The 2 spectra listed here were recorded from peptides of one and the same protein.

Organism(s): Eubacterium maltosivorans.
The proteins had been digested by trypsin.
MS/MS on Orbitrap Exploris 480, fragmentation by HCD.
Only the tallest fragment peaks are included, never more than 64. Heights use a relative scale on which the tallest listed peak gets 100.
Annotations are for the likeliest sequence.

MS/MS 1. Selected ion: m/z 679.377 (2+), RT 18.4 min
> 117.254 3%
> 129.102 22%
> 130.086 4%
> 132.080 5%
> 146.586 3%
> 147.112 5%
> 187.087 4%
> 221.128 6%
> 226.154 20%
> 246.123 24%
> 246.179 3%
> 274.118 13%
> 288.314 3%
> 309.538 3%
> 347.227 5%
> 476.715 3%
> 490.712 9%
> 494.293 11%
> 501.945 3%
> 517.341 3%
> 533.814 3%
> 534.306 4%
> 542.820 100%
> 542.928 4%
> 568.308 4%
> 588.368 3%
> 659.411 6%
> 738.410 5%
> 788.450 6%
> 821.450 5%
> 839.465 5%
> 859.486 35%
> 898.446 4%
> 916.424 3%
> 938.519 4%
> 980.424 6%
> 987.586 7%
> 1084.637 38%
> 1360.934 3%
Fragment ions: 542.820: y11(2+), 1084.637: y11, 859.486: y9, 246.123: a2, 129.102: y1-H2O, 226.154: int(PK), 274.118: b2, 494.293: y10(2+), 987.586: y10, 788.450: y8, 659.411: y7, 147.112: y1, 347.227: y3, 130.086: y1-NH3, 568.308: int(PKAEAA), 534.306: y11-NH3(2+), 898.446: b9, 588.368: y6, 533.814: y11-H2O(2+), 517.341: y5, 246.179: y2
Candidate peptides: {"SWPKAEAAGLTVK": "99%"}

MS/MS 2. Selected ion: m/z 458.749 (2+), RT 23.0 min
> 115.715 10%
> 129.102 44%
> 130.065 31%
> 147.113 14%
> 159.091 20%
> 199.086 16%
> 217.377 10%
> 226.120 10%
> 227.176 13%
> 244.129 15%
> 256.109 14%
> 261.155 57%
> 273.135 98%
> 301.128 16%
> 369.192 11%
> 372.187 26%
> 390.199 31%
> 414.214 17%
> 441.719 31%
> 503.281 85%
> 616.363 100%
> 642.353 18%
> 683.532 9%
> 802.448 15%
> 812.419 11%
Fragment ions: 616.363: y5, 273.135: a2, 503.281: y4, 261.155: y2, 129.102: y1-H2O, 390.199: y3, 372.187: y3-H2O, 159.091: Imm-W, 414.214: b3, 301.128: b2, 244.129: y2-NH3, 802.448: y6, 147.113: y1, 227.176: int(LL)
Candidate peptides: {"NWLLENK": "99%"}

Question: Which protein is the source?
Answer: Ketol-acid reductoisomerase (NADP(+)) (ilvC, A0A4P9C686).

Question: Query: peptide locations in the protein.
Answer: SWPKAEAAGLTVK (53-65), NWLLENK (290-296).

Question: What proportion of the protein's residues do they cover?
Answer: 20 out of 329 residues (6%).